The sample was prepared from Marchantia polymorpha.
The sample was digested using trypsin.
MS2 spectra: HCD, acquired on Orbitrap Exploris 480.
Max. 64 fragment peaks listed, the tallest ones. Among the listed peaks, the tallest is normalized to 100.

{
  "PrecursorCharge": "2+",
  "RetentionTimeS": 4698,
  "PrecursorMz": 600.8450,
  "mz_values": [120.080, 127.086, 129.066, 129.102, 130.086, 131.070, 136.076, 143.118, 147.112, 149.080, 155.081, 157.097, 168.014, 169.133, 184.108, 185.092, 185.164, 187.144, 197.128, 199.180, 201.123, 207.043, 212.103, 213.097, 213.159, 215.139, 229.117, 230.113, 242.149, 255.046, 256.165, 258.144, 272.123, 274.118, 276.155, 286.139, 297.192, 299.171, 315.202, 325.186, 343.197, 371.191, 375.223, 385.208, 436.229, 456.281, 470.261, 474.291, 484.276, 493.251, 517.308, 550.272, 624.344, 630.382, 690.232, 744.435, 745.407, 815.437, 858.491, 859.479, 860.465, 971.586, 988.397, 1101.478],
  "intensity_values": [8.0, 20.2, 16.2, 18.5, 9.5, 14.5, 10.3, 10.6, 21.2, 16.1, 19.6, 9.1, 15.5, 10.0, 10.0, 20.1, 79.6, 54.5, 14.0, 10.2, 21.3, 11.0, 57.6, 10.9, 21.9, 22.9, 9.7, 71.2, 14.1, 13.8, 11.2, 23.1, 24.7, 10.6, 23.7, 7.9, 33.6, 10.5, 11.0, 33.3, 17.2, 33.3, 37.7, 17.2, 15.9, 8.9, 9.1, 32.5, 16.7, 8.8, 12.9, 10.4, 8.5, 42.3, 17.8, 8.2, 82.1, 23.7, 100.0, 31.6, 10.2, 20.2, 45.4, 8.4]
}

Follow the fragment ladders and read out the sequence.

The precursor ion (m/z 600.8450, charge 2+) has a neutral mass of 1199.675 Da.

In the y series, reading runs from the C-terminus and begins at water plus a proton (19.018):
y1 147.112: +128.094 = K
y2 276.155: +129.043 = E
y3 375.223: +99.068 = V
y4 474.291: +99.068 = V
y 630.382: +156.091 = a gap, perhaps R, or G + V
y 745.407: +115.025 = D
y 858.491: +113.084 = L/I
Difference between MH+ and the last y ion: 342.19 = a gap, perhaps R + W

b ions in order from the N-terminus, measured from a proton (1.007):
b 129.066: +128.059 = a gap, perhaps Q, or A + G
b 230.113: +101.047 = T
b 343.197: +113.084 = L/I
b 456.281: +113.084 = L/I

The steps fix [gap 128.059]TLLD[gap 156.091]VVEK, where a mass stands for residues that they leave open. L is written for L/I.

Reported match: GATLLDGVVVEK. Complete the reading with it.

128.059: GA, 128.059 by calculation
156.091: GV, 156.090 by calculation
Whole peptide: calculated 1199.676 Da, measured 1199.675.

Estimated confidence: 99%
Peak identities:
* 858.49 = y8
* 745.41 = y7
* 230.11 = b3
* 212.10 = b3-H2O
* 187.14 = internal TL-CO
* 630.38 = y6
* 375.22 = y3
* 325.19 = b4-H2O
* 371.19 = internal DGVV
* 474.29 = y4
* 272.12 = internal DGV
* 276.16 = y2
* 258.14 = y2-H2O
* 215.14 = internal TL
* 201.12 = internal LD-CO
* 147.11 = y1
* 129.10 = y1-H2O
* 385.21 = internal LDGV
* 343.20 = b4
* 129.07 = b2
* 197.13 = internal TL-H2O
* 256.17 = internal GVV
* 315.20 = a4
* 229.12 = internal LD
* 130.09 = y1-NH3
* 157.10 = internal GV
* 456.28 = b5
* 286.14 = internal LDG